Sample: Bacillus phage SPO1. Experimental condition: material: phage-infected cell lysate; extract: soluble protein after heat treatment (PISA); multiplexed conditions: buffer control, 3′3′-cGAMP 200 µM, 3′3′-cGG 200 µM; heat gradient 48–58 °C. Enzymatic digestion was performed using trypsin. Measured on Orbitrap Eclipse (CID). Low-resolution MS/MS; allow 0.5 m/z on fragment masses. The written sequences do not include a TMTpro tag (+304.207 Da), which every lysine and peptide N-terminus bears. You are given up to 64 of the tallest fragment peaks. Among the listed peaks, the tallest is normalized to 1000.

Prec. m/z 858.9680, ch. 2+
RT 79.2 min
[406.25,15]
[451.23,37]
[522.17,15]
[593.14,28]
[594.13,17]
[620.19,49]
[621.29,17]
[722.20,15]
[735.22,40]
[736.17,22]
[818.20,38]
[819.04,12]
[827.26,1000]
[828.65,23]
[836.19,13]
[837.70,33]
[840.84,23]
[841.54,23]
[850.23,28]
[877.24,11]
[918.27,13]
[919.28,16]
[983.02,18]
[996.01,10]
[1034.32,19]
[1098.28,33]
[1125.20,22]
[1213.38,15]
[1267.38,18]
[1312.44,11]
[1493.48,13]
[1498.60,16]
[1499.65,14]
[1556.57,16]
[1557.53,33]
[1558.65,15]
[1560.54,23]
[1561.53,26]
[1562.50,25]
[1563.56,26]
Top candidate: TVDDM(+15.99)IEAAK, probability 90%
Modifications: oxidation on M5; Chemical formula: C61[13C]14H127N13[15N]4O25S; Error: -2.7 ppm; Backbone bonds with an ion: 5 of 9; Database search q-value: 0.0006; Neutral mass: 1715.921 Da; Order not shown by the fragments: T1-D3, M5-E7
Interpreted peaks: {"y1": 451.23, "y2": 522.17, "y3": 593.14, "b3": 620.19, "b3 isotope": 621.29, "b4": 735.22, "b4 isotope": 736.17}